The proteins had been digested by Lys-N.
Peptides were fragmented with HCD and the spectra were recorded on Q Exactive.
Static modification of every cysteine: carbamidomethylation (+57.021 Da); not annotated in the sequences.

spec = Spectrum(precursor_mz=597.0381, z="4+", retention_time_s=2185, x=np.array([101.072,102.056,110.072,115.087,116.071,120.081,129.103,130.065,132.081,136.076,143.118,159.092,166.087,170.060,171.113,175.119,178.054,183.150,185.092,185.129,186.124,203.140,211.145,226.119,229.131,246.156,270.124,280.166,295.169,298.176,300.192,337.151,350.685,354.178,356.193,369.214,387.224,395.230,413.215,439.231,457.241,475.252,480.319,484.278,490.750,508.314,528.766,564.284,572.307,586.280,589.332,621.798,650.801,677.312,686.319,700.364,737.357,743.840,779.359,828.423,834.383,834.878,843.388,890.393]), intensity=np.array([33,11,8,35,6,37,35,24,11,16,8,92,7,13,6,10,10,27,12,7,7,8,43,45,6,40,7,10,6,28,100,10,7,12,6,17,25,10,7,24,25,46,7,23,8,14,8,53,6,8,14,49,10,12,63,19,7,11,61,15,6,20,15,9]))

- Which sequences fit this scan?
  1. KGSTTPQQWEDFSRYNVDRA, probability 99%

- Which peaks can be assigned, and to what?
  101.072 = imm. Q; 102.056 = imm. E; 120.081 = imm. F; 136.076 = imm. Y; 159.092 = imm. W; 186.124 = b(2); 226.119 = int PQ; 229.131 = y(2)-NH3; 246.156 = y(2); 350.685 = b(7)^2; 354.178 = int PQQ; 356.193 = b(4)-H2O; 457.241 = b(5)-H2O; 475.252 = b(5); 490.750 = y(8)^2; 564.284 = y(9)^2; 572.307 = b(6); 621.798 = y(10)^2; 677.312 = y(11)-H2O^2; 686.319 = y(11)^2; 700.364 = b(7); 737.357 = y(6); 779.359 = y(12)^2; 828.423 = b(8); 834.383 = y(13)-H2O^2; 834.878 = y(13)-NH3^2; 843.388 = y(13)^2